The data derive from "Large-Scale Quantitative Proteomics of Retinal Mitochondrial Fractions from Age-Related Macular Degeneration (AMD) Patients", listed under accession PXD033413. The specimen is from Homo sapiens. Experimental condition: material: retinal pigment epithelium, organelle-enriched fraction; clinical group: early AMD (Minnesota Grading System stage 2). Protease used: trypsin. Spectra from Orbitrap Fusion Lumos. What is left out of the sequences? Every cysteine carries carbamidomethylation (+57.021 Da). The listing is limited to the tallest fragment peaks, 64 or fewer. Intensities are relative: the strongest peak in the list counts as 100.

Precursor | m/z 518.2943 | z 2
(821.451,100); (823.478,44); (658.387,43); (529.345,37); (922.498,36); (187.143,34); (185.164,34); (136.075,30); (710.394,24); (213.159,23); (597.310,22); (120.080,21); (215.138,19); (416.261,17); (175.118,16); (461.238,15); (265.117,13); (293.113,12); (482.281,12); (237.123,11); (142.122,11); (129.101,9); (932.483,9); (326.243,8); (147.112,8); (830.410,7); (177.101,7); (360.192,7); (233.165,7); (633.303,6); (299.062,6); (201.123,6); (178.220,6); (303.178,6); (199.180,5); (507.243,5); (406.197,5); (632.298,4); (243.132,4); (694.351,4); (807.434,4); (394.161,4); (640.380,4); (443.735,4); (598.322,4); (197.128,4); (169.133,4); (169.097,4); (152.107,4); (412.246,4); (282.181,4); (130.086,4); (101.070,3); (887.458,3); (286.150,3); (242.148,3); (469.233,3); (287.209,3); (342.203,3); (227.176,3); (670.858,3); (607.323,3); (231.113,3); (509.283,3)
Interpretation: LTYELLQR
Certainty: 99%
Molecular formula: C47H78N12O14 | Theoretical neutral mass: 1034.5760 Da | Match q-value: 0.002 | Protein: Electrogenic aspartate/glutamate antiporter SLC25A13, mitochondrial (SLC25A13, Q9UJS0) | Location: 598-605 | Protein's organism: Homo sapiens | Order not fixed by the main ion series: none
Explained peaks: 101.070 -> immonium Q; 136.075 -> immonium Y; 175.118 -> y1; 187.143 -> a2; 197.128 -> b2-H2O; 199.180 -> internal LL-CO; 215.138 -> b2; 227.176 -> internal LL; 237.123 -> internal TY-CO; 242.148 -> internal LQ; 243.132 -> internal EL; 265.117 -> internal TY; 286.150 -> y2-NH3; 293.113 -> internal YE; 303.178 -> y2; 360.192 -> b3-H2O; 394.161 -> internal TYE; 406.197 -> internal YEL; 416.261 -> y3; 507.243 -> b4; 529.345 -> y4; 640.380 -> y5-H2O; 658.387 -> y5; 821.451 -> y6; 922.498 -> y7